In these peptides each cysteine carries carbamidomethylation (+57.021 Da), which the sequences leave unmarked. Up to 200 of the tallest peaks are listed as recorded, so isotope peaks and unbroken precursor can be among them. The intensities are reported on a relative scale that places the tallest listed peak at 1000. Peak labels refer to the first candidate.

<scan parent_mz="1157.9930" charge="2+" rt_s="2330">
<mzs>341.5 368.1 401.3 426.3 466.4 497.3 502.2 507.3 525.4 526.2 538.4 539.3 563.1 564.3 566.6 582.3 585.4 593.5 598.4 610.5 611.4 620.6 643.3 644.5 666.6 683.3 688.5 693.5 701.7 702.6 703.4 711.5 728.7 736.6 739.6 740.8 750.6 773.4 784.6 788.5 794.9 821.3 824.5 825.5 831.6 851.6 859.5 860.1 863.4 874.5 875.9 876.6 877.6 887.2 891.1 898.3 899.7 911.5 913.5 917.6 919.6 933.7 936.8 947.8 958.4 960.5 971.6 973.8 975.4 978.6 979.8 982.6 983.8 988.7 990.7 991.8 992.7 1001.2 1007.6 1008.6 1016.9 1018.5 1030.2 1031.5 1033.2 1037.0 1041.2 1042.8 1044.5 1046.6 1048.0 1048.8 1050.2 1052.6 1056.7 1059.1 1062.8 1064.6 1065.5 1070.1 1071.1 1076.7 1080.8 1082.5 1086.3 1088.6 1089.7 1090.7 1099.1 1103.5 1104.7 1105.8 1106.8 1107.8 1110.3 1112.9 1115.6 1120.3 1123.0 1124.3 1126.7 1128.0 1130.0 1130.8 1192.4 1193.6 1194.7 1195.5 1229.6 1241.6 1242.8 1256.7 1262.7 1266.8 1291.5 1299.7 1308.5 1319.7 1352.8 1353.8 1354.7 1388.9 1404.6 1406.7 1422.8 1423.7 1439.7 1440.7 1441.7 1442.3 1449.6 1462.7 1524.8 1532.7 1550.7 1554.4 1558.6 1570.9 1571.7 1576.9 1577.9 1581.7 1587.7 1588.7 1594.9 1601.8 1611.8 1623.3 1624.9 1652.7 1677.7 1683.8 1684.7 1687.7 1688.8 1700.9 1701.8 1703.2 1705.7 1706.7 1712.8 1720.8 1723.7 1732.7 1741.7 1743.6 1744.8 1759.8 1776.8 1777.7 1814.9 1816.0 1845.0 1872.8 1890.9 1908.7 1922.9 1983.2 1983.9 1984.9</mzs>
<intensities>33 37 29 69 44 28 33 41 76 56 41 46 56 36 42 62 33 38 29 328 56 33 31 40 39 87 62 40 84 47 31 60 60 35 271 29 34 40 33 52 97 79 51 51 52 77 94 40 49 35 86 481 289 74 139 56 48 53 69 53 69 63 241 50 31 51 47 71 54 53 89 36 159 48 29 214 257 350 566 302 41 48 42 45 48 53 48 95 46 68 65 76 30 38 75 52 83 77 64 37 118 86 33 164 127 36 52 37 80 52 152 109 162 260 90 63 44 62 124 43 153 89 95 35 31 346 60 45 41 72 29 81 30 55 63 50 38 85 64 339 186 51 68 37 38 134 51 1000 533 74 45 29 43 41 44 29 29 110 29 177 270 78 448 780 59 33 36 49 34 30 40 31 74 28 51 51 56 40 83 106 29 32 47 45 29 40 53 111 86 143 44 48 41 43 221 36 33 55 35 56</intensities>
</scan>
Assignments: y4+ at 539.3, y5-NH3+ at 593.5, b5-NH3+ at 598.4, y5+ at 610.5, y5+ 13C at 611.4, b6-NH3+ at 711.5, y6+ at 739.6, y6+ 13C at 740.8, y13++ at 794.9, y7-NH3+ at 859.5, y7+ at 876.6, y7+ 13C at 877.6, y16++ or b16-H2O++ at 936.8, y17++ at 1001.2, y8+ at 1007.6, y8+ 13C at 1008.6, b18++ at 1071.1, y9-NH3+ at 1089.7, y9-NH3+ 13C at 1090.7, b9-H2O+ at 1104.7, b9-H2O+ 13C at 1105.8, y9+ at 1106.8, y10+ at 1193.6, y10+ 13C at 1194.7, y11+ at 1353.8, y11+ 13C at 1354.7, y12-NH3+ at 1423.7, b12+ at 1439.7, y12+ at 1440.7, y12+ 13C at 1441.7, y13-NH3+ at 1570.9, y13-NH3+ 13C at 1571.7, b13+ at 1576.9, y13+ at 1587.7, b14-H2O+ at 1687.7, b14-NH3+ at 1688.8, y14+ at 1700.9, y14+ 13C at 1701.8, b14+ at 1705.7, b14+ 13C at 1706.7, b15-NH3+ at 1759.8, b15+ at 1776.8, y15+ at 1814.9, y15+ 13C at 1816.0
Possible peptides:
1) WQQ(deam)GNIFSCSVMHEALHNR (confidence 25%)
2) WQQGN(deam)IFSCSVMHEALHNR (confidence 15%)
3) WQ(deam)QGNIFSCSVMHEALHNR (confidence 5%)
Same sequence; the site is what is uncertain.

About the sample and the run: The sample under study is from Homo sapiens. Experimental condition: material: cerebrospinal fluid; clinical group: pneumococcal meningitis; time: hospital admission, before antibiotics. Protein digestion was performed with trypsin. The peptide ions were fragmented by CID; the mass spectrometer was LTQ Orbitrap. Fragment masses are of low resolution, good to about 0.5 m/z.